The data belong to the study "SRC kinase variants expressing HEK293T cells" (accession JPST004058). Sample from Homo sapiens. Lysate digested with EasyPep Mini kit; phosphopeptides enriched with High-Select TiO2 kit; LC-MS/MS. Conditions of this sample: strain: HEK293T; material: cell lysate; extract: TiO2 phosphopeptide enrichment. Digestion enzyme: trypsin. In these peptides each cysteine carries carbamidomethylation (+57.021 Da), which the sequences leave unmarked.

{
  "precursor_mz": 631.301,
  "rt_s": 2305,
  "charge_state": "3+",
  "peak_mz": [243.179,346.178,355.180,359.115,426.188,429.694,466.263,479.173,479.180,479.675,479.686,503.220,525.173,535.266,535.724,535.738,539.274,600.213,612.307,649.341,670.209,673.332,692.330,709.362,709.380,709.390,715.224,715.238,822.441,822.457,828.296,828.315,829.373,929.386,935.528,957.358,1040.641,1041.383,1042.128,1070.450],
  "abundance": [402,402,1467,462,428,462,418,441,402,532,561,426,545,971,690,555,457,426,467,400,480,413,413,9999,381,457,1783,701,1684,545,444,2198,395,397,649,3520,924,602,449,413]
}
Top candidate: IY[Phospho]GADDIELLPEAQHK
Estimated confidence: strong, 90%
Modified residues: phosphorylation on Y2
Chemical formula: C81H127N20O30P
Monoisotopic mass: 1890.8765 Da
Explained intensity: 59%
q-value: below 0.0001
Source protein: C-1-tetrahydrofolate synthase, cytoplasmic (MTHFD1, P11586)
Taxon: Homo sapiens
Measured neutral mass: 1890.881 Da
Assigned peaks: 612.307 [y5] | 709.362 [y6 +P] | 355.180 [y6^2] | 822.441 [y7 +L] | 935.528 [y8 +L] | 600.213 [b5] | 715.238 [b6 +D] | 828.315 [b7 +I] | 957.358 [b8 +E] | 1070.450 [b9 +L] | 692.330 [y6-NH3] | 346.178 [y6-H2O^2]